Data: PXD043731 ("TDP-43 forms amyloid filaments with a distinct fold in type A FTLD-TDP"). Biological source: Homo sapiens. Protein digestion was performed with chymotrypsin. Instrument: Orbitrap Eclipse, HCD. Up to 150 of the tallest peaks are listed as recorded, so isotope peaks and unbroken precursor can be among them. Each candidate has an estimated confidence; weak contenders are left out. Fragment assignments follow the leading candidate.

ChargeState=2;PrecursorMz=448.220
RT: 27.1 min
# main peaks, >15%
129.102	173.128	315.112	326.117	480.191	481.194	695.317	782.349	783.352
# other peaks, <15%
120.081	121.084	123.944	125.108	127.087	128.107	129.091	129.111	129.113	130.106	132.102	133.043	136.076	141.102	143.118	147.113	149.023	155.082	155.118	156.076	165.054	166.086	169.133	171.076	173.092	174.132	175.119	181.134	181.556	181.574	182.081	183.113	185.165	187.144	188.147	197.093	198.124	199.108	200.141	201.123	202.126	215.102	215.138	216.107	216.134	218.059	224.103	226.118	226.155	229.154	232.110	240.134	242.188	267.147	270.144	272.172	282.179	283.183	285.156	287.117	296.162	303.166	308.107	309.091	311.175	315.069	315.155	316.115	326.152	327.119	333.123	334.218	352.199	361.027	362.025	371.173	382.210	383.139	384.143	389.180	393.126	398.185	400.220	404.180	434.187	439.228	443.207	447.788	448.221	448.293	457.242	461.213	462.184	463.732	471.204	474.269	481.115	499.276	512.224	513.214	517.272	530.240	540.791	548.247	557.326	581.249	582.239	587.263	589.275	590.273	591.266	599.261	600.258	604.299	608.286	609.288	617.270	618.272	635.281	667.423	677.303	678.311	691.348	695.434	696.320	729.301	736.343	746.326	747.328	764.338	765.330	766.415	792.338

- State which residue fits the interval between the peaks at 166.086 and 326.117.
  The interval measures 160.031 and matches cysteine (C) with carbamidomethylation, residue mass 160.031.

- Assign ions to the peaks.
  y1 +F at 166.086 | y2 +C(+57.02) at 326.117 | y3 +G at 383.139 | y4 +P at 480.191 | y5 +K at 608.286 | y6 +S at 695.317 | y7 +S at 782.349 | b2 +IS at 201.123 | y2-H2O at 308.107 | y4-H2O at 462.184 | y6-H2O at 677.303 | y7-H2O at 764.338 | y7-NH3 at 765.330 | b2-H2O at 183.113 | b3-H2O at 270.144 | a2 at 173.128 | p²⁺ at 448.221 | internal-PG-CO at 127.087 | internal-PG at 155.082 | internal-SK-H2O at 198.124 | internal-SK at 216.134 | internal-GC(+57.02) at 218.059 | internal-KP at 226.155 | internal-SSK-H2O at 285.156 | internal-SSK at 303.166 | internal-PGC(+57.02) at 315.112 | internal-SSKP at 400.220 | internal-KPGC(+57.02) at 443.207 | immonium F at 120.081 | immonium C(cam) at 133.043 | immonium F 13C at 121.084 | a2 13C at 174.132 | b2 13C at 202.126 | internal-PGC(+57.02) 13C at 316.115 | y2 13C at 327.119 | y3 13C at 384.143 | y4 13C at 481.194 | y5 13C at 609.288 | y6-H2O 13C at 678.311 | y6 13C at 696.320 | y7 13C at 783.352

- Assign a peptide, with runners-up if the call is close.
  1) ISSKPGC(+57.02)F (0.99)

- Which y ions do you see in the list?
  y1, y2, y3, y4, y5, y6 and y7.

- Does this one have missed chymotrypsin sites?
  None were missed.